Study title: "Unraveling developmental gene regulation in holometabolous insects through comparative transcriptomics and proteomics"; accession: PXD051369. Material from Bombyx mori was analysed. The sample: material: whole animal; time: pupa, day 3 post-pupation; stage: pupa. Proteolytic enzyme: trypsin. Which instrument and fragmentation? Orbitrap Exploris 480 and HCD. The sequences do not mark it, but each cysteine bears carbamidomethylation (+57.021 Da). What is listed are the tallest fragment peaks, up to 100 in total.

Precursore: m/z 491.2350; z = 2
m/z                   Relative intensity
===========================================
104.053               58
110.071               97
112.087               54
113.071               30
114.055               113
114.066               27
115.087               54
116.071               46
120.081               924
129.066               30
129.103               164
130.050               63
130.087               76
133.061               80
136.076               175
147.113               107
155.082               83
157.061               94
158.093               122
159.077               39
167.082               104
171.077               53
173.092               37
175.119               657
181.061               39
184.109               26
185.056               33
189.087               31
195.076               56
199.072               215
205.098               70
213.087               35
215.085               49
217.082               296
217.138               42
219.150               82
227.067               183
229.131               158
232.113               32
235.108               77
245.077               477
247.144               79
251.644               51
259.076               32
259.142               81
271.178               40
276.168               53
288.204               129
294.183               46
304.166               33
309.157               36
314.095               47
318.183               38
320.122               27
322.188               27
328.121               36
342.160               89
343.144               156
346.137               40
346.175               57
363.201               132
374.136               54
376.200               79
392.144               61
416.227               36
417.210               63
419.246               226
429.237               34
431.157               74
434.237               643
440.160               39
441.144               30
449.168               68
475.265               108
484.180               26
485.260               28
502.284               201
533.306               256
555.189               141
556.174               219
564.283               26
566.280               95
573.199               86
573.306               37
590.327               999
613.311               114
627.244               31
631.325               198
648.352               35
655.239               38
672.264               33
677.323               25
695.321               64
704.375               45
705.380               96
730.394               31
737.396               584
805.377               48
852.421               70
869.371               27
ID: [Acetyl]-SDFGVASTR [85%] / none of these [15%]
Chemical formula: C41H64N12O16
Bond coverage: 8 of 8
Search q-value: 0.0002
Ion assignments: imm(R-NH3) = 112.087, imm(F) = 120.081, b1 = 130.050, y1-NH3 = 158.093, internal AS = 159.077, internal ST-H2O = 171.077, y1 = 175.119, internal ST = 189.087, internal FG = 205.098, a2 = 217.082, b2-H2O = 227.067, b2 = 245.077, y2-NH3 = 259.142, y2 = 276.168, internal FGV = 304.166, internal DFG = 320.122, y3-NH3 = 346.175, y3 = 363.201, b3-H2O = 374.136, b3 = 392.144, y4-H2O = 416.227, y4-NH3 = 417.210, b4-H2O = 431.157, y4 = 434.237, b4 = 449.168, y5 = 533.306, y6-NH3 = 573.306, y6 = 590.327, y7 = 737.396, y8 = 852.421